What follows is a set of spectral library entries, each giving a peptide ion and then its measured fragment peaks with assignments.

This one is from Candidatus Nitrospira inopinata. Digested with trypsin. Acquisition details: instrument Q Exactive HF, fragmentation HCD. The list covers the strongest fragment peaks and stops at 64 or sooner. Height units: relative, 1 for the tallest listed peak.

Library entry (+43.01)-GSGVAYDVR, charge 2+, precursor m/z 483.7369
70.07 / 0.23
72.08 / 1.00 = Imm-V
74.06 / 0.04
84.05 / 0.05
84.08 / 0.08
86.10 / 0.35
101.04 / 0.09 = b1+
101.07 / 0.06
102.06 / 0.06
110.07 / 0.07
112.09 / 0.04 = Imm-R-NH3
116.07 / 0.08
120.08 / 0.14
127.09 / 0.10
129.10 / 0.14
136.08 / 0.13 = Imm-Y
143.12 / 0.09 = int VA-CO
145.06 / 0.06 = int SG
158.09 / 0.04 = y1-NH3+
170.06 / 0.12 = b2-H2O+
171.11 / 0.06 = int VA
171.15 / 0.35
175.12 / 0.35 = y1+
184.07 / 0.10
185.17 / 0.06
188.07 / 0.05 = b2+
199.14 / 0.20
207.11 / 0.12 = int AY-CO
221.13 / 0.24
227.08 / 0.46 = b3-H2O+
235.11 / 0.05 = int AY
245.09 / 0.37 = b3+
249.12 / 0.05
255.15 / 0.12
257.16 / 0.03 = y2-NH3+
264.10 / 0.04
270.18 / 0.10
274.19 / 0.84 = y2+
298.15 / 0.10
316.16 / 0.07 = a4+
344.16 / 0.10 = b4+
350.14 / 0.04 = int AYD
389.22 / 0.07 = y3+
401.22 / 0.06
467.23 / 0.05
510.79 / 0.06
519.30 / 0.12
531.33 / 0.05
532.29 / 0.11
540.81 / 0.19
552.28 / 0.18 = y4+
589.24 / 0.04
602.33 / 0.04
603.33 / 0.04
604.36 / 0.19
617.35 / 0.07
623.32 / 0.59 = y5+
625.86 / 0.21
646.35 / 0.05
650.36 / 0.10
717.39 / 0.09
722.38 / 0.07 = y6+
763.45 / 0.04
779.41 / 0.07 = y7+
Match confidence: 90%

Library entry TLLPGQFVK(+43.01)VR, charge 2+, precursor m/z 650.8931
101.07 / 0.09 = Imm-Q
102.06 / 0.06
103.04 / 0.05
104.05 / 0.05
110.07 / 0.16
115.09 / 0.04
120.08 / 0.07 = Imm-F
127.09 / 0.09 = int PG-CO
129.10 / 0.27
136.08 / 0.05
141.10 / 0.04
155.08 / 0.09 = int PG
158.09 / 0.09 = y1-NH3+
175.05 / 0.04
175.12 / 0.27 = y1+
183.15 / 0.05
186.09 / 0.15 = int GQ
187.14 / 0.79 = a2+
215.14 / 1.00 = b2+
223.16 / 0.04
226.12 / 0.07
240.13 / 0.07
244.13 / 0.04
255.15 / 0.04
274.19 / 0.06 = y2+
283.14 / 0.19 = int PGQ
315.13 / 0.10
317.22 / 0.04
328.22 / 0.06 = b3+
401.24 / 0.04
430.21 / 0.06 = int PGQF
445.29 / 0.08 = y3+
457.27 / 0.05
465.78 / 0.57
478.77 / 0.14 = y8-NH3++
487.28 / 0.33 = y8++
522.32 / 0.04
543.83 / 0.07 = y9++
544.36 / 0.10 = y4+
571.36 / 0.07
630.35 / 0.06
630.69 / 0.06
636.03 / 0.25
636.36 / 0.26
636.70 / 0.13
644.69 / 0.11
645.02 / 0.11
645.36 / 0.07
648.42 / 0.05
674.87 / 0.04
675.37 / 0.09
691.43 / 0.20 = y5+
738.43 / 0.05
819.49 / 0.07 = y6+
833.50 / 0.07
859.48 / 0.05 = y7-NH3+
876.51 / 0.28 = y7+
913.53 / 0.04
930.55 / 0.45
948.56 / 0.04
956.53 / 0.11 = y8-NH3+
973.56 / 0.80 = y8+
1043.64 / 0.03
1086.64 / 0.06 = y9+
Match confidence: 90%